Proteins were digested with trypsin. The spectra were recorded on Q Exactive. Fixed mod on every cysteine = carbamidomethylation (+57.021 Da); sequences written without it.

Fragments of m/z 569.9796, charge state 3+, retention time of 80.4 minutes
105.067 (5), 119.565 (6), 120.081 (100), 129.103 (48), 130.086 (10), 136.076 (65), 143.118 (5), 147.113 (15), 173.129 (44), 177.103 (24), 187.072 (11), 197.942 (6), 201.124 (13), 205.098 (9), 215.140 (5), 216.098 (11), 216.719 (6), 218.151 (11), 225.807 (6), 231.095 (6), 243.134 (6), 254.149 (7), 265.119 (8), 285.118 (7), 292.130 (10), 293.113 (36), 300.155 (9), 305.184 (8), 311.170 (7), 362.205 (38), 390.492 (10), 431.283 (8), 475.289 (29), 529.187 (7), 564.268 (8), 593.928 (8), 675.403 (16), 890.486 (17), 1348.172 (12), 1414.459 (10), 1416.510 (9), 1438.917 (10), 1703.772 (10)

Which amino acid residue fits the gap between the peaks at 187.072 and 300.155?
Measured gap 113.083 versus residue mass 113.084: a match to leucine or isoleucine (L/I).

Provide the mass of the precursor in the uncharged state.
With 1.00728 as the proton mass, (m/z − 1.00728) × 3 = 1706.917 Da.

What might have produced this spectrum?
EGIYEIISQSILGSAK
Chance of being right: 0.99
Competing matches: none

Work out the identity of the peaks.
136.076: imm(Y)
129.103: y1-H2O
362.205: y4
475.289: y5
890.486: y9
675.403: y7
147.113: y1
201.124: y2-NH3
187.072: b2
216.098: GSA internal
218.151: y2
130.086: y1-NH3
300.155: b3
305.184: y3

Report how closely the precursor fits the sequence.
The calculated m/z is 569.9770, so the error is +4.6 ppm.

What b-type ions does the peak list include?
b2 and b3.

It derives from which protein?
Pyrroline-5-carboxylate reductase (proC, A0A0B7GYF4, Treponema phagedenis), residues 196 to 211.

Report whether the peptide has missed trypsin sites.
None present.